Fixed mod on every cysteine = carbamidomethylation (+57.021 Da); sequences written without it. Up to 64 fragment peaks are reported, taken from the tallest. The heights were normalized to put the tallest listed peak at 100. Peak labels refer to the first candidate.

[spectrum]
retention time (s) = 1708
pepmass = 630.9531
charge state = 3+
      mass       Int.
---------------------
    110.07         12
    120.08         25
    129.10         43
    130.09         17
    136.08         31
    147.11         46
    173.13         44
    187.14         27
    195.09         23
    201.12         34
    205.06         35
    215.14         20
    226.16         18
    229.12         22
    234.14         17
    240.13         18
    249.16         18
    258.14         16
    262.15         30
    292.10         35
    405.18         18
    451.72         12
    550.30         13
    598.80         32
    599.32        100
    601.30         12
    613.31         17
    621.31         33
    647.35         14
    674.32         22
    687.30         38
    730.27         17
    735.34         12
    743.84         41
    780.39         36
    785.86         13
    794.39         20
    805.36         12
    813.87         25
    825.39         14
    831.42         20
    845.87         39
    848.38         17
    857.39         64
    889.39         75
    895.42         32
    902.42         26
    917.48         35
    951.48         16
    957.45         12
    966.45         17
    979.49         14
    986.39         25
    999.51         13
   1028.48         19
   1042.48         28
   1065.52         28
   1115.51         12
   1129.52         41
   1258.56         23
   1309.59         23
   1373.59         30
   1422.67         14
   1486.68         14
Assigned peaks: 120.08 is F immonium; 129.10 is y1-H2O; 130.09 is y1-NH3; 147.11 is y1; 173.13 is a2; 201.12 is b2; 240.13 is b3-H2O; 258.14 is b3; 292.10 is int. SGM[Oxidation]; 405.18 is b4; 550.30 is y4; 687.30 is y11^2; 743.84 is y12^2; 780.39 is y6; 813.87 is y14-CH4SO^2; 831.42 is y7-CH4SO; 845.87 is y14^2; 857.39 is y15-CH4SO^2; 889.39 is y15^2; 895.42 is y7; 1042.48 is y8; 1065.52 is y9-CH4SO; 1129.52 is y9; 1258.56 is y10; 1309.59 is y11-CH4SO; 1373.59 is y11; 1422.67 is y12-CH4SO; 1486.68 is y12
Proposed peptide: ISGM[Oxidation]IDESFDTEQM[Oxidation]KK
Posterior probability: 99%
Modifications: oxidation on M4 and oxidation on M14
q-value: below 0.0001
Measured neutral mass: 1889.837 Da
Order not shown by the fragments: T11-E12, Q13-K15

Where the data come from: The sample was obtained from Prevotella intermedia ATCC 25611 = DSM 20706. Experimental condition: strain: ATCC 25611. Protease for the digest: trypsin. For these measurements the instrument was Orbitrap Fusion Lumos.